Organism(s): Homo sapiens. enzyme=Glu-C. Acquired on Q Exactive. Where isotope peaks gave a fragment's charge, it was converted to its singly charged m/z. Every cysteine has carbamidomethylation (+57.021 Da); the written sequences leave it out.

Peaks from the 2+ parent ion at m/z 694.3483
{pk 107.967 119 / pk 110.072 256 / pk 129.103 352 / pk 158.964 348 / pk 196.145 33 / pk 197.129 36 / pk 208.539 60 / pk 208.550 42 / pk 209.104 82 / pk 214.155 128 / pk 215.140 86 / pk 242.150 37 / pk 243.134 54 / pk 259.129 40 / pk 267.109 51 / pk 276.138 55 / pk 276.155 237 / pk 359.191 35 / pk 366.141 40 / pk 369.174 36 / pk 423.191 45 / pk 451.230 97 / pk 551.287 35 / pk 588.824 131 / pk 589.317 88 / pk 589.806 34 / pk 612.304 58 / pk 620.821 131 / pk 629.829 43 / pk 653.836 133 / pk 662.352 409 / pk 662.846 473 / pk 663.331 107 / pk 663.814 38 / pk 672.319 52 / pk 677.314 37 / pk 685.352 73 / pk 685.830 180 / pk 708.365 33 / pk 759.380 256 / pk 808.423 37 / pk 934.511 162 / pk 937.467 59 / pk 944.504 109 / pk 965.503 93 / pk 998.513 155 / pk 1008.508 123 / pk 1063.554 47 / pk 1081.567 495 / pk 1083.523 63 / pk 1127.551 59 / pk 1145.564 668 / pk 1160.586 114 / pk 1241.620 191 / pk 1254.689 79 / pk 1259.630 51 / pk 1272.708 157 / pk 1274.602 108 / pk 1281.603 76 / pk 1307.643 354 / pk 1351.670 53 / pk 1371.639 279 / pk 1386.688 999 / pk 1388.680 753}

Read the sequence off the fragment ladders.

Precursor m/z 694.3483, charge 2+, neutral mass 1386.682 Da.

y series read C-terminus first; origin at water plus a proton (19.018):
y2 276.155: +257.137 = a gap that fits E + K, or R + T (order open)
y3 423.191: +147.036 = M(+15.99)
y4 551.287: +128.096 = K
y6 808.423: +257.136 = a gap that fits A + W, or E + K, or R + T (order open)
y7 937.467: +129.044 = E
y8 1008.508: +71.041 = A
y9 1145.564: +137.056 = H
y10 1274.602: +129.038 = E
From the final y ion to the whole peptide (MH+): 113.09 = L/I

b series, reading in from the N-terminus, initial value a proton (1.007):
b2 243.134: +242.127 = a gap that fits E + L/I, or K + N (order open)
b4 451.230: +208.096 = a gap that fits A + H (order open)
b6 708.365: +257.135 = a gap that fits A + W, or E + K, or R + T (order open)
b8 965.503: +257.138 = a gap that fits E + K, or R + T (order open)
Step from the last b ion to MH+ less water: 404.18 = an open gap

Joining the ladders at b 708.365 and y 808.423: 128.09 = K
Joining the ladders at b 708.365 and y 551.287: 129.04 = E

What the steps support is LEHAEKEKM[Oxidation]<257.137>; they leave the rest open. Mass does not tell L from I, so L stands for either.

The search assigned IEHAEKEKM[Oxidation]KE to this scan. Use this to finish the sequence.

KE accounts for the 257.137 gap (calc. 257.138).
Peptide mass: 1386.681 Da (calculated).

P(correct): 99%
Fragment assignments:
y2+: 276.155
y3+: 423.191
y4+: 551.287
y6+: 808.423
y7+: 937.467
y8+: 1008.508
y9+: 1145.564
y10+: 1274.602
b2+: 243.134
b4+: 451.230
b6+: 708.365
b8+: 965.503
b10++: 620.821
y2-NH3+: 259.129
y3-CH4SO+: 359.191
y8-CH4SO+: 944.504
y9-CH4SO+: 1081.567
y9-H2O+: 1127.551
b10-NH3++: 612.304
a2+: 215.140
precursor-CH4SO++: 662.352
precursor-NH3++: 685.830
immonium H: 110.072